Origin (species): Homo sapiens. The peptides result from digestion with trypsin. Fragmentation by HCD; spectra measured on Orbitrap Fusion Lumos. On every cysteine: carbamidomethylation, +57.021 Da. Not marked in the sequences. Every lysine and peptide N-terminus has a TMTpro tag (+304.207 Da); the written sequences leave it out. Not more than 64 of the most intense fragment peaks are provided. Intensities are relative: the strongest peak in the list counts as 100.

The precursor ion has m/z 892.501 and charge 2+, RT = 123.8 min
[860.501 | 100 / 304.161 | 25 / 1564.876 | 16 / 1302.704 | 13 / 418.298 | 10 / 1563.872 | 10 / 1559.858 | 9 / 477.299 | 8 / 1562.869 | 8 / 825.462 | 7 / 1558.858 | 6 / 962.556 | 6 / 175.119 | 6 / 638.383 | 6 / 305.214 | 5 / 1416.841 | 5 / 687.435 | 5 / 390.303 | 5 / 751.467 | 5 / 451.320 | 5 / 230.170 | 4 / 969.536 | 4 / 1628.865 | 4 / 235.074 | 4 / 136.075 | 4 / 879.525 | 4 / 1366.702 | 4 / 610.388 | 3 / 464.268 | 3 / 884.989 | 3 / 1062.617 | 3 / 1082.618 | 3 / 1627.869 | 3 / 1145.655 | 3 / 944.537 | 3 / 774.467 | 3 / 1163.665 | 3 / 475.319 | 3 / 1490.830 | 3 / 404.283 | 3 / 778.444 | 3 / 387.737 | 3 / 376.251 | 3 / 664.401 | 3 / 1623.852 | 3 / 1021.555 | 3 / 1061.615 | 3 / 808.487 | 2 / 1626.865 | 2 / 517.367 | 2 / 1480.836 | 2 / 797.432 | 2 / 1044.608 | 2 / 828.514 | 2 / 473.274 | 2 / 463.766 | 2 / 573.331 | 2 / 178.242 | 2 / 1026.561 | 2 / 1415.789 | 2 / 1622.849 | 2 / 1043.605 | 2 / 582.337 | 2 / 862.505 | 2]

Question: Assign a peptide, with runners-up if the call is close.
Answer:
  IGYLGAM[+15.9949]LLLDER (confident, 99%)

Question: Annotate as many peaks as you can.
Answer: 860.501: p-CH4SO++; 304.161: y2; 1302.704: y12-CH4SO; 418.298: b1; 962.556: b7-CH4SO; 175.119: y1; 638.383: b3; 305.214: intact tag; 1416.841: b11-CH4SO; 390.303: a1; 751.467: b4; 969.536: y9-CH4SO; 136.075: Imm-Y; 879.525: b6; 1366.702: y12; 610.388: a3; 1082.618: y10-CH4SO; 475.319: b2; 808.487: b5; 1480.836: b11; 1026.561: b7